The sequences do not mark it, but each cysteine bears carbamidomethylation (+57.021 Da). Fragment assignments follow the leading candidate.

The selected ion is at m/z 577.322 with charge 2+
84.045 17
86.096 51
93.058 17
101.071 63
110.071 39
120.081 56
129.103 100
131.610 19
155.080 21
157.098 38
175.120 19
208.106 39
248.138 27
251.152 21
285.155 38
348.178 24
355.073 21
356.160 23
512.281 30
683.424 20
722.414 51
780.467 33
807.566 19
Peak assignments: 84.045 is Q-NH3 immonium; 86.096 is L/I immonium; 101.071 is Q immonium; 110.071 is H immonium; 120.081 is F immonium; 129.103 is a(2); 157.098 is b(2); 251.152 is int(IH); 285.155 is b(3); 512.281 is y(4); 722.414 is y(6)
ID: GVQFPIHLDK
Probability correct: 90%
Could also be: none close
Modified residues: none | Monoisotopic mass: 1152.6291 Da | Intensity explained: 64% | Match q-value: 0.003 | Precursor neutral mass: 1152.629 Da

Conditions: Biological source: Streptococcus pneumoniae TIGR4. Sample details: strain: TIGR4; material: purified 70S ribosome; genotype: wild type; extract: in-gel trypsin digest, three gel slices. Enzyme used for proteolysis: trypsin. Data were collected on Q Exactive HF.